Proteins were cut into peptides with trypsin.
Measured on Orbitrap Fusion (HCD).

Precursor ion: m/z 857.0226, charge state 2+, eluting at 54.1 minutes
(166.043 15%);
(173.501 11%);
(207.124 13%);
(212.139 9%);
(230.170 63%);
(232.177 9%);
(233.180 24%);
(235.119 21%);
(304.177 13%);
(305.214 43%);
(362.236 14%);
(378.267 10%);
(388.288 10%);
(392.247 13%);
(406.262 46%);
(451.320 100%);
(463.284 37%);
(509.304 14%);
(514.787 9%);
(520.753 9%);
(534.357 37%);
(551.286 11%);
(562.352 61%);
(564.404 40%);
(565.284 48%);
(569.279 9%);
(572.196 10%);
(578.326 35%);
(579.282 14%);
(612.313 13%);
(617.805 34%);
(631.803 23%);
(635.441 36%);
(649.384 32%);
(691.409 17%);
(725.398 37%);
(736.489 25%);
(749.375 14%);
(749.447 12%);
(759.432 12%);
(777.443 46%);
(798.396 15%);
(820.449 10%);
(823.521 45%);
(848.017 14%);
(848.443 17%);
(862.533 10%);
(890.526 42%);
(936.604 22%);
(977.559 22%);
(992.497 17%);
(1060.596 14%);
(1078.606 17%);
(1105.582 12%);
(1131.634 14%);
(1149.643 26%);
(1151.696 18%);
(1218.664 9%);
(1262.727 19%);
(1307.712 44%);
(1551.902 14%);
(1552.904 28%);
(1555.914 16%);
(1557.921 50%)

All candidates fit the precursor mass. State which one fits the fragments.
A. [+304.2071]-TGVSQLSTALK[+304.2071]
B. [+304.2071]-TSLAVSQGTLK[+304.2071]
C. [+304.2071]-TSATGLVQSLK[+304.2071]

The peptide is [+304.2071]-TGVSQLSTALK[+304.2071] (A). Matched b and y ion counts: 17 for A, 5 for B and 5 for C.

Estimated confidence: 99%
Fragment matches:
mz,ion
451.320,y1
562.352,b3
777.443,b5
406.262,b1
823.521,y5
305.214,tag ion
890.526,b6
564.404,y2
463.284,b2
534.357,a3
635.441,y3
649.384,b4
1149.643,b9
736.489,y4
936.604,y6
977.559,b7
1262.727,b10
1151.696,y8
1078.606,b8
1060.596,b8-H2O
1131.634,b9-H2O
848.017,precursor-H2O++
759.432,b5-H2O
749.447,a5
862.533,a6
378.267,a1